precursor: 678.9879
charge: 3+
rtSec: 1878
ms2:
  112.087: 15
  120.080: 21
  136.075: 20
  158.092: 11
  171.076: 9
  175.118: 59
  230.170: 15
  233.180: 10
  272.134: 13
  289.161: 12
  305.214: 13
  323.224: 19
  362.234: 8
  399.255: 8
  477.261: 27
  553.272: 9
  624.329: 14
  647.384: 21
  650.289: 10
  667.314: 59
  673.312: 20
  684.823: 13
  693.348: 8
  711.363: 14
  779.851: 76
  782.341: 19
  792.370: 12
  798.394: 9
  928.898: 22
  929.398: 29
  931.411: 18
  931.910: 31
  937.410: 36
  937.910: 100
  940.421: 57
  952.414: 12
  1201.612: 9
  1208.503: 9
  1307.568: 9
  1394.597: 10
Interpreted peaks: y13^2 (779.85) | y1 (175.12) | y5 (667.31) | b2 (477.26) | Imm-F (120.08) | precursor-NH3^3 (673.31) | Imm-Y (136.08) | y6 (782.34) | Imm-R-NH3 (112.09) | b3 (624.33) | b4 (711.36) | intact tag (305.21) | y2-NH3 (272.13) | b10^2 (684.82) | b12^2 (792.37) | y2 (289.16) | y1-NH3 (158.09) | y12-NH3 (1394.60) | y5-NH3 (650.29) | y11-NH3 (1307.57) | y4 (553.27) | b5 (798.39) | b4-H2O (693.35) | b1 (362.23)
First choice: (tmtpro)-GDFSSANNRDNTYNR
Estimated confidence: 99%
Alternative assignments: none in contention
Modifications: a TMTpro tag on the N-terminus | Molecular formula: C77[13C]7H128N26[15N]2O31 | Share of listed intensity explained: 54% | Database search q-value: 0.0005 | Protein: Fibrinogen alpha chain (FGA, P02671) | Organism: Homo sapiens | Order taken from the database: A6-R9

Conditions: The biological source of the sample is Homo sapiens. Enzyme: trypsin. These are HCD spectra acquired on Orbitrap Exploris 480.